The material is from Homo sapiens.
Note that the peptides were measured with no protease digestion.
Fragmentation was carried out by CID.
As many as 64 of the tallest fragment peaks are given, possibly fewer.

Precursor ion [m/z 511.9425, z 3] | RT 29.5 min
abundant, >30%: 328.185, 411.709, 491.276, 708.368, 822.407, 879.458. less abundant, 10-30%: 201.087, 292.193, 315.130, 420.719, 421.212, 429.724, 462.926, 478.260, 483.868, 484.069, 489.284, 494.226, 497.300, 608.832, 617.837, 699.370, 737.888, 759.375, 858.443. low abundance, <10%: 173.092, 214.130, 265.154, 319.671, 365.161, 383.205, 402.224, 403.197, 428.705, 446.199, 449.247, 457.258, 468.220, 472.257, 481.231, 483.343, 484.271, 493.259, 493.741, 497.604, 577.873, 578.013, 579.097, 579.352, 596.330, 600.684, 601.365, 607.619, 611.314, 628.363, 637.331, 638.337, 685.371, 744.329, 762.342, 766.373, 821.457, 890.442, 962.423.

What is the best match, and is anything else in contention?
RRNLDIERPTYT
Est. probability: 0.99

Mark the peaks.
b3^2 214.13 | b5-NH3^2 319.67 | b5^2 328.19 | int(ERP) 383.21 | b7^2 449.25 | y4 481.23 | y10^2 611.31 | b10-NH3^2 617.84 | y5 637.33 | b5-NH3 638.34 | b11-NH3^2 699.37 | y6 766.37 | y7 879.46

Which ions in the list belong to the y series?
y4, y5, y6, y7 and y10.

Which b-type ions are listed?
b3, b5 and b7.

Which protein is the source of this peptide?
Tubulin alpha-1A chain (TUBA1A, Q71U36), residues 214 to 225; the same sequence is also encoded elsewhere (other genes: 6).

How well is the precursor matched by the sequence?
The error is -0.2 ppm relative to the theoretical m/z of 511.9426.